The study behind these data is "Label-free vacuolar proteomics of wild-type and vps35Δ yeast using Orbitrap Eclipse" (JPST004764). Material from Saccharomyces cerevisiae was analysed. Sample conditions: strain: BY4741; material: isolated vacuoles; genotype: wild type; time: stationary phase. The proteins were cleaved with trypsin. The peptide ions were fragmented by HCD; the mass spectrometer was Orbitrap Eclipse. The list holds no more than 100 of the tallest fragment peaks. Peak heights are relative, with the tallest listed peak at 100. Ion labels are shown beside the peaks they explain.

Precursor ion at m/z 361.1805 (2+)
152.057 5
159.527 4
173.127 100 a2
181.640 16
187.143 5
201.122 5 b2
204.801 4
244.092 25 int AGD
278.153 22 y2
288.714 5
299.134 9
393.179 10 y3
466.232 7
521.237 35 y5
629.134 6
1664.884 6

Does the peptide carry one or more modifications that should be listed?
No.

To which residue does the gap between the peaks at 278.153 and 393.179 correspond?
Spacing 115.026 -> aspartate (D), residue mass 115.027.

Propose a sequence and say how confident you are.
ISAGDMK
Probability correct: 90%

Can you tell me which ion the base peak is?
m/z 173.127 is due to a2, that is, the first 2 residues (IS), charge 1+, minus CO.

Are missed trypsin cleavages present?
No missed sites.